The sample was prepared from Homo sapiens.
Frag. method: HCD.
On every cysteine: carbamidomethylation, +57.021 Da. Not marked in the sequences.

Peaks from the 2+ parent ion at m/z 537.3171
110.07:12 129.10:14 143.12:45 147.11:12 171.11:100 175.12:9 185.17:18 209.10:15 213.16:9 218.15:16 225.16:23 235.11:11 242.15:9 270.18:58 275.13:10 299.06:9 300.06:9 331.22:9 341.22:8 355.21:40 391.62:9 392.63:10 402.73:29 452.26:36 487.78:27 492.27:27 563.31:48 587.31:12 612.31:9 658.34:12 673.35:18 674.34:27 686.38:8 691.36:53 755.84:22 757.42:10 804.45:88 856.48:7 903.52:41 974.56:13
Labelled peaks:
mz,ion
110.07,imm. H
129.10,y1-H2O+
143.12,a2+
147.11,y1+
171.11,b2+
185.17,int VL-CO
209.10,int AH
213.16,int VL
218.15,y2+
242.15,int LQ
270.18,b3+
275.13,int HH
341.22,int VLQ
355.21,y3+
402.73,y7++
452.26,y8++
487.78,y9++
492.27,y4+
563.31,y5+
674.34,y6-NH3+
691.36,y6+
804.45,y7+
856.48,b8+
903.52,y8+
974.56,y9+
Proposed sequence: VAVLQAHHAK - high
PTMs: none
Precursor mass error: +5.1 ppm
Share of listed intensity explained: 81%
Protein's organism: Homo sapiens